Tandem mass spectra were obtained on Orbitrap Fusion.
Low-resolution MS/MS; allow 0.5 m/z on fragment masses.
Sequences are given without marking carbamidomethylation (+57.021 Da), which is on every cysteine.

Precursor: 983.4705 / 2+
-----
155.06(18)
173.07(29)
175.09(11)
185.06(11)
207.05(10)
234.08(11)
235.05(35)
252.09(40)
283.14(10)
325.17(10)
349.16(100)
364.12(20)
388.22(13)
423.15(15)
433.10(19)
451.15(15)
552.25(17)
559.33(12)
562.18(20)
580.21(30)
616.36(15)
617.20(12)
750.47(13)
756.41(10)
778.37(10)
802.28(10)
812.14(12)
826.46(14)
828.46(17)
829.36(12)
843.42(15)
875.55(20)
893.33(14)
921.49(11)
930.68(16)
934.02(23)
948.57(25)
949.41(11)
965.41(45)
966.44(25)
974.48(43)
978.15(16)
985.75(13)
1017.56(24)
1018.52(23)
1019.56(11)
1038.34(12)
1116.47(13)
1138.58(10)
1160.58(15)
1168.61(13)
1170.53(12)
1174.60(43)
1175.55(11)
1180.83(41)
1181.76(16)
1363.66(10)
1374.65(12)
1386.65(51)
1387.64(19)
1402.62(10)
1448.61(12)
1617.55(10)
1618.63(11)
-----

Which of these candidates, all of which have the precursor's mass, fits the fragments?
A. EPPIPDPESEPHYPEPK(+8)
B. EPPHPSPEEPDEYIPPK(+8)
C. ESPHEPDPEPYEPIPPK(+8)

C (ESPHEPDPEPYEPIPPK(+8)). Matches among the b and y ions: 4 for A, 5 for B and 13 for C.

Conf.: 0.99
Interpreted peaks: y1 at 155.06; y2 at 252.09; y3 at 349.16; y5 at 559.33; y8 at 948.57; y10 at 1174.60; y12 at 1386.65; y15^2 at 875.55; b4 at 451.15; b5 at 580.21; b14 at 1617.55; y2-H2O at 234.08; y2-NH3 at 235.05; b4-H2O at 433.10; b5-H2O at 562.18; a4 at 423.15; a5 at 552.25; parent-H2O^2 at 974.48; y8 isotope at 949.41; y10 isotope at 1175.55; y12 isotope at 1387.64; b14 isotope at 1618.63